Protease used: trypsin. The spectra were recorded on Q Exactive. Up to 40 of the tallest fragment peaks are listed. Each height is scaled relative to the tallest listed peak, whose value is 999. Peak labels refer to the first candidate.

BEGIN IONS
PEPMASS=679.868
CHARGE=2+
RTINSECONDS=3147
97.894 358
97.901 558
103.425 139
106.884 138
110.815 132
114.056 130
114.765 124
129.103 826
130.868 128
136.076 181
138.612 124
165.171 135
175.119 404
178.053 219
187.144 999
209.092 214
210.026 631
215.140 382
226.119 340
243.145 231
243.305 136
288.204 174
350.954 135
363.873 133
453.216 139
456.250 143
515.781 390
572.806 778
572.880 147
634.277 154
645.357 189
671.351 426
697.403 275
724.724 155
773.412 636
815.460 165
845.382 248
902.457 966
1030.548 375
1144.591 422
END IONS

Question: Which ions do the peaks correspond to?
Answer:
y1	175.119
y2	288.204
y5	645.357
y6	773.412
y7	902.457
y8	1030.548
y8^2	515.781
y9	1144.591
y9^2	572.806
b2	215.140
a2	187.144
p-NH3^2	671.351
internal-NK	243.145

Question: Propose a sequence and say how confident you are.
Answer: {"TLNKEQEEVLR": "secure"}